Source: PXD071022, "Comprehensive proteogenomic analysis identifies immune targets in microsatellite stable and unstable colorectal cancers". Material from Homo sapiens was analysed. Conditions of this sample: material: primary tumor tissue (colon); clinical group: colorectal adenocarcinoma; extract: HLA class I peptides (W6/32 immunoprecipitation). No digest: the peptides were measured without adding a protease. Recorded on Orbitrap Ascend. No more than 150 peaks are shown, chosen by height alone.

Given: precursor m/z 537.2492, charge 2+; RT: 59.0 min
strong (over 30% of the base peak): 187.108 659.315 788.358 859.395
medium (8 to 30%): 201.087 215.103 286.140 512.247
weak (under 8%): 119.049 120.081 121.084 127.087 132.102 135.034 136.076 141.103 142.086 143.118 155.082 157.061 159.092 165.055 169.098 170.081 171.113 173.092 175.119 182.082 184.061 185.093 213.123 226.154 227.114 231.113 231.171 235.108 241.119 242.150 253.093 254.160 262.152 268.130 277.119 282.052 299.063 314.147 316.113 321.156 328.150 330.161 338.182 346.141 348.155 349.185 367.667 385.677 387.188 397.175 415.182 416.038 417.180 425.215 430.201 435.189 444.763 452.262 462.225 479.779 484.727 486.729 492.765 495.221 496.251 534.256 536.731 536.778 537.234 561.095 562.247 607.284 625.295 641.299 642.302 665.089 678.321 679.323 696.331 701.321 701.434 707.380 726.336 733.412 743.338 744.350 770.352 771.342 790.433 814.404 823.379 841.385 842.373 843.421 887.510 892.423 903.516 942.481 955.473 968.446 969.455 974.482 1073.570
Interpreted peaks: 120.081 imm. F, 121.084 imm. F 13C, 136.076 imm. Y, 143.118 int VA-CO, 171.113 int VA, 173.092 int AE-CO, 182.082 y1, 187.108 a2, 201.087 int AE, 215.103 b2, 235.108 int FS, 268.130 b3-H2O, 277.119 int EF, 286.140 b3, 321.156 y2-NH3, 330.161 y5²⁺, 338.182 y2, 348.155 int AEF, 385.677 y6-H2O²⁺, 387.188 a4, 397.175 b4-H2O, 415.182 b4, 425.215 y3, 430.201 y7²⁺, 435.189 int AEFS, 495.221 y4-NH3, 512.247 y4, 534.256 a5, 562.247 b5, 641.299 y5-H2O, 642.302 y5-H2O 13C, 659.315 y5, 770.352 y6-H2O, 788.358 y6, 841.385 y7-H2O, 842.373 y7-NH3, 859.395 y7, 892.423 b8
Top candidate: DVAEFSSRY [99%]
Modified residues: none
Chemical formula: C47H68N12O17
Calculated mass: 1072.4825 Da
Error: +1.2 ppm
Explained intensity: 84%
Bonds covered: 7 of 8
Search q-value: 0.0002
From protein: ATP-dependent RNA helicase DDX51 (DDX51, Q8N8A6)
Position in protein: 531-539
Neutral mass: 1072.484 Da
Stretches of unproven order: D1-V2